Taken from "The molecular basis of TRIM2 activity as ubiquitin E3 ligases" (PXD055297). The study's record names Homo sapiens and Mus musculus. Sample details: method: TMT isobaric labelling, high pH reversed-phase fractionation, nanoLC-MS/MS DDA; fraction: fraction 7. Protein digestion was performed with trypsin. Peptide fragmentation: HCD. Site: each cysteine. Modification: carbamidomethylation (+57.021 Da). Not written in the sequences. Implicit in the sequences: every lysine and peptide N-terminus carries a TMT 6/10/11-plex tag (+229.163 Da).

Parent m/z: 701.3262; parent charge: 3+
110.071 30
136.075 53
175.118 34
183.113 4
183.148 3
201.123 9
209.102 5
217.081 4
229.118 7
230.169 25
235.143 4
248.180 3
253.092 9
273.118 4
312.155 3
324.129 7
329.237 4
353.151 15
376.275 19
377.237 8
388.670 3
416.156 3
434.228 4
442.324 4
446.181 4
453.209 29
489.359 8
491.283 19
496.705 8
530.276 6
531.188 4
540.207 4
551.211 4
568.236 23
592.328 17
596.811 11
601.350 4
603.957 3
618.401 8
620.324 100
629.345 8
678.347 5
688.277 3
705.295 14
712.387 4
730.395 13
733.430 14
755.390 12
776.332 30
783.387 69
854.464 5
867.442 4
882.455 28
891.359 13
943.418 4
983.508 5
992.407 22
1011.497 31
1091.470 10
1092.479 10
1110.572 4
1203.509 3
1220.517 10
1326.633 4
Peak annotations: 175.118 is y1+ +R, 453.209 is y3+ +YD, 568.236 is y4+ +D, 705.295 is y5+ +H, 353.151 is y5++, 776.332 is y6+ +A, 388.670 is y6++, 891.359 is y7+ +D, 446.181 is y7++, 992.407 is y8+ +T, 496.705 is y8++, 1091.470 is y9+ +V, 1220.517 is y10+ +E, 377.237 is b1+ +F, 491.283 is b2+ +N, 620.324 is b3+ +E, 783.387 is b4+ +Y, 882.455 is b5+ +V, 1011.497 is b6+ +E, 1110.572 is b7+ +V, 1326.633 is b9+ +TD, 273.118 is y2-NH3+, 551.211 is y4-NH3+, 592.328 is a3+, 755.390 is a4+, 854.464 is a5+, 983.508 is a6+, 183.113 is int VT-H2O, 201.123 is int VT, 209.102 is int AH, 217.081 is int TD, 229.118 is int VE, 253.092 is int HD, 324.129 is int DAH, 416.156 is int HDY, 110.071 is imm(H), 136.075 is imm(Y), 230.169 is whole tag, 1092.479 is y9+ M+1
Call: FNEYVEVTDAHDYDR
Assignment confidence: 0.99
Modifications: only the fixed ones
Monoisotopic mass: 2100.9592 Da
Precursor error: -1.1 ppm
Explained intensity: 82%
Cleavages seen: 13 of 14
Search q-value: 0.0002
Protein: Phosphatase and actin regulator 4 (Phactr4, Q501J7)
Location: 636-650
Stretches of unproven order: Y13-D14